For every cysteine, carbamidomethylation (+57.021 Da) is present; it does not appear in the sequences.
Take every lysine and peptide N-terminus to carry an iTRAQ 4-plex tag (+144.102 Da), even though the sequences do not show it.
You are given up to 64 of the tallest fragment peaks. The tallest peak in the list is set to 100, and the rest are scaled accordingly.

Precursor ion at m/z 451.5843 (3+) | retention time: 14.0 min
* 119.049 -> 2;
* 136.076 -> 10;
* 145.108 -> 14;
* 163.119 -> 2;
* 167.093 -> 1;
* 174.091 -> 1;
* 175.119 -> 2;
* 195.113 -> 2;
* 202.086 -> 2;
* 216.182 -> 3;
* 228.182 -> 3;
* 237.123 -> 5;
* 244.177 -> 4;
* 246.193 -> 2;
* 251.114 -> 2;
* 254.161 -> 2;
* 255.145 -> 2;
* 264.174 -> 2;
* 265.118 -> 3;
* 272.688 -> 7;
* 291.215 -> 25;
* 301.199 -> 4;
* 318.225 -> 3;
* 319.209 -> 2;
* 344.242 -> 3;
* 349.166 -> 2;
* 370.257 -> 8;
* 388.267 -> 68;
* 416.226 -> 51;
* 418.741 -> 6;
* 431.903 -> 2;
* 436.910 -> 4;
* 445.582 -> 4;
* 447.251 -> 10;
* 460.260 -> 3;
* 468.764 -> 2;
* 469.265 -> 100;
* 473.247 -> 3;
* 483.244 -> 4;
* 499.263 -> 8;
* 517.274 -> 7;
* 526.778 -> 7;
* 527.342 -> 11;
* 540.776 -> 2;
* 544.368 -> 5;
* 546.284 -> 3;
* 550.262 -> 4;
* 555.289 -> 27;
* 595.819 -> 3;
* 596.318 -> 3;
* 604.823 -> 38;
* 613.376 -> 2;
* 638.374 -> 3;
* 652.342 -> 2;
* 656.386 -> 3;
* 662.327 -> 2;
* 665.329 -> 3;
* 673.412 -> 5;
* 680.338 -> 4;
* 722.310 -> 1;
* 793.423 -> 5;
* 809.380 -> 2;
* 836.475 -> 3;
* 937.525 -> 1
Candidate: VGDTYERPK - 0.99
Modified residues: only the fixed ones; Theoretical neutral mass: 1351.7339 Da; Organism: Homo sapiens; Neutral mass: 1351.731 Da
Peak annotations: imm(Y) 136.076, tag ion 145.108, a1 216.182, int(TY-CO) 237.123, b1 244.177, int(RP) 254.161, y3-NH3 2+ 264.174, int(TY) 265.118, y3 2+ 272.688, y1 291.215, b2 301.199, y2-H2O 370.257, y2 388.267, b3 416.226, y5 2+ 418.741, precursor-H2O 3+ 445.582, y6-H2O 2+ 460.260, y6 2+ 469.265, b7 2+ 483.244, b4-H2O 499.263, b4 517.274, y7 2+ 526.778, y3-NH3 527.342, y3 544.368, y8-H2O 2+ 546.284, int(TYER) 550.262, y8 2+ 555.289, a5 652.342, y4-NH3 656.386, b5-H2O 662.327, y4 673.412, b5 680.338, b6 809.380, y5 836.475, y6 937.525

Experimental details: Taxon: Homo sapiens. Protease for the digest: trypsin. Instrument and fragmentation method: LTQ Orbitrap, HCD.